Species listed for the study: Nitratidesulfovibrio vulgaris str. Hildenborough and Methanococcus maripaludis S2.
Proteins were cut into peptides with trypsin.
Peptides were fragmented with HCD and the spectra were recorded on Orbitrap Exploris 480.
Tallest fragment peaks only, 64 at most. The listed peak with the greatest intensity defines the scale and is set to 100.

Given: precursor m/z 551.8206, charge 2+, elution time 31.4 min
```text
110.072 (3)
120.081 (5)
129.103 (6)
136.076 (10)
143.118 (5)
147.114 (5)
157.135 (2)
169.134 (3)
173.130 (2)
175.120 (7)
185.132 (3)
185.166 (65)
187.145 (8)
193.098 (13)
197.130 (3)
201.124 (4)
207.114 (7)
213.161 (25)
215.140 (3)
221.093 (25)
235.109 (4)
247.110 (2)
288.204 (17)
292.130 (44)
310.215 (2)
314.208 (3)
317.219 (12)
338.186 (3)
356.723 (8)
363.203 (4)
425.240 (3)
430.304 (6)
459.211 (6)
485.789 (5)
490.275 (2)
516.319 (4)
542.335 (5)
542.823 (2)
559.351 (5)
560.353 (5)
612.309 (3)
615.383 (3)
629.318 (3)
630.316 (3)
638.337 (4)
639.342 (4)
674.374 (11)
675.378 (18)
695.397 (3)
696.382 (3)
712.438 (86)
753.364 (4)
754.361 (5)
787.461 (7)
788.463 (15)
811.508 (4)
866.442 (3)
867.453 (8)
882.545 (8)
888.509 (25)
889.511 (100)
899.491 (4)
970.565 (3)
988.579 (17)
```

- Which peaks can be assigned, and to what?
  175.120 (y1 +R); 288.204 (y2 +L); 516.319 (y4 +ID); 615.383 (y5 +V); 712.438 (y6 +P); 356.723 (y6++); 811.508 (y7 +V); 882.545 (y8 +A); 221.093 (b2 +GY); 292.130 (b3 +A); 193.098 (a2); 310.215 (int. PVI); 425.240 (int. PVID); 136.076 (immonium Y)

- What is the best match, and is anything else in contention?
  GYAVPVIDLR
Probability: 99%
Probably mixed in: IVTLDEIGLK, 2+, precursor 550.84. Ions: 147.114 (y1); 213.161 (b2); 314.208 (b3); 317.219 (y3); 430.304 (y4); 559.351 (y5); 674.374 (y6); 787.461 (y7); 888.509 (y8)